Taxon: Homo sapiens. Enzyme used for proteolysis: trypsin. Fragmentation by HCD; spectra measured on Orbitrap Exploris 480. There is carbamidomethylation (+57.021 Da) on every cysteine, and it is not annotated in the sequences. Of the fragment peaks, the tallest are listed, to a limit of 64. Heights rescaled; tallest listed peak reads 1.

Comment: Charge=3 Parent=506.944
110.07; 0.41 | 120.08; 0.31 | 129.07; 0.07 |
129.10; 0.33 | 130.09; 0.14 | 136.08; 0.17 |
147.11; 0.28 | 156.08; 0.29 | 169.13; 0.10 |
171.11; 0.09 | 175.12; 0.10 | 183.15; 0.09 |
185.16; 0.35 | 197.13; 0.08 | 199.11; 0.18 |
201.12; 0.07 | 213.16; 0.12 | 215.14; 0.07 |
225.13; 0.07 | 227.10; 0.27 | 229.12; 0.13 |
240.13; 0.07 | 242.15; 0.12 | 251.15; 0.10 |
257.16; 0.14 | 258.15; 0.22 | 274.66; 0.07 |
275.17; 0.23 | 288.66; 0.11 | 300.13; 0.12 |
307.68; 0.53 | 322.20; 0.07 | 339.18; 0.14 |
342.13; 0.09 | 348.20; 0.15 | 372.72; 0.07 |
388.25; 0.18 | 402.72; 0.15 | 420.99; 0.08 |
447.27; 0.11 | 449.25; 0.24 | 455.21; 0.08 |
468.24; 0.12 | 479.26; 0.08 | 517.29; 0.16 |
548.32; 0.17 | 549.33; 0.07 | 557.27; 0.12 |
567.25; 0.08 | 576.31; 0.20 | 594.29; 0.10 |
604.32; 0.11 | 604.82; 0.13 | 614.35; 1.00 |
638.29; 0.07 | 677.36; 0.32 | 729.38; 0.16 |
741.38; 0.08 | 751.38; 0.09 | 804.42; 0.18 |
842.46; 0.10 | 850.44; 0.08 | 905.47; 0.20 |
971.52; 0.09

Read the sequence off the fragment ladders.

The precursor at m/z 506.944 with charge 3+ has a neutral mass of 1517.810 Da.

In the y series, reading runs from the C-terminus and begins at water plus a proton (19.018):
y1 147.11: +128.09 = K
y2 275.17: +128.06 = Q
y3 388.25: +113.08 = L/I
y4 517.29: +129.04 = E
y5 614.35: +97.06 = P
y6 729.38: +115.03 = D
y7 842.46: +113.08 = L/I
Delta (MH+ - last y): 676.36 = a gap of unknown composition

Starting from a proton (1.007), the b series reads from the N-terminus:
b2 199.11: +198.10 = perhaps P + T (order unknown)
b4 449.25: +250.14 = perhaps H + L/I (order unknown)
b5 548.32: +99.07 = V
b6 677.36: +129.04 = E
b8 905.47: +228.11 = perhaps D + L/I, or E + V, or M + P (order unknown)

These steps get as far as [gap 198.10][gap 250.14]VELDPELQK, leaving the gaps open. I and L are not distinguished.

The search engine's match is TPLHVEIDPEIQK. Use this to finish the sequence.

- TP: calculated 198.100, observed 198.10
- LH: calculated 250.143, observed 250.14
Its calculated mass is 1517.809 Da, and the precursor gives 1517.810.

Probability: 0.99
Marked peaks: imm H 110.07 | y1-H2O 129.10 | y1-NH3 130.09 | y1 147.11 | a2 171.11 | b2 199.11 | int. VE-CO 201.12 | b4++ 225.13 | int. PE 227.10 | int. VE 229.12 | int. IQ 242.15 | int. LH 251.15 | y2-H2O 257.16 | y2-NH3 258.15 | b5++ 274.66 | y2 275.17 | y5++ 307.68 | b6++ 339.18 | int. DPE 342.13 | int. PLH 348.20 | y3 388.25 | int. PLHV 447.27 | b4 449.25 | int. EIDP 455.21 | int. PEIQ 468.24 | int. LHVE 479.26 | y4 517.29 | b5 548.32 | int. PLHVE 576.31 | y10++ 604.32 | y10++ M+1 604.82 | y5 614.35 | b6 677.36 | y6 729.38 | y7 842.46 | b8 905.47